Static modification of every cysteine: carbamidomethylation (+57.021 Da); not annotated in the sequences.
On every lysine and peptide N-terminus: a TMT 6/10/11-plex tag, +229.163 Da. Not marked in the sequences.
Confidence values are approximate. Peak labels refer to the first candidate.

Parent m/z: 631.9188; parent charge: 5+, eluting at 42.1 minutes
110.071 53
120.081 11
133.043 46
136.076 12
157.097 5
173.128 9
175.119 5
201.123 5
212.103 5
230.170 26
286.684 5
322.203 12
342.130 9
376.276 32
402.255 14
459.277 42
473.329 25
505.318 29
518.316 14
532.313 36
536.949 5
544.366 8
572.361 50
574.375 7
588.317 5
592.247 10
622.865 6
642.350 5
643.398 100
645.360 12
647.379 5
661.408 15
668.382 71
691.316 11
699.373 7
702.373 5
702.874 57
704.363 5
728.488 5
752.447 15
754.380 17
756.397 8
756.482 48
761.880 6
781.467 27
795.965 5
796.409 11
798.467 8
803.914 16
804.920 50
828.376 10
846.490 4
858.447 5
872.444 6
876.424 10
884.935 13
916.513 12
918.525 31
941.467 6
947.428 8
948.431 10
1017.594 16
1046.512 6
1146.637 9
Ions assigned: y4-H2O = 643.398, b8^2+ = 702.874, Imm-H = 110.071, Imm-C(cam) = 133.043, b5^2+ = 532.313, y1 = 376.276, cleaved tag = 230.170, y2 = 473.329, y4 = 661.408, b3^2+ = 402.255, b7^2+ = 645.360, y4-H2O^2+ = 322.203, Imm-Y = 136.076, Imm-F = 120.081, y13^2+ = 876.424, int PED = 342.130, y5 = 798.467, y3 = 574.375, y8^2+ = 588.317, y10^2+ = 704.363
First choice: ESKPYPEDPSCTMTEFHSTPK
Confidence: secure
Not ruled out: nothing close
Molecular formula: C130[13C]12H218N29[15N]3O44S2; Monoisotopic mass: 3154.5560 Da; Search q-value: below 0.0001; Organism: Mus musculus; Stretches of unproven order: E1-K3, P4-Y5, P6-E7, P9-C11, T12-M13, T14-F16

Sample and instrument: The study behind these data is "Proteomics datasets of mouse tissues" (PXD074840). Organism(s): Mus musculus. Sample details: strain: C57BL/6N; sex: male and female mixed in TMT set. The peptides come from proteins digested with trypsin. The fragmentation method was HCD, and the measurements were made on Orbitrap Exploris 240.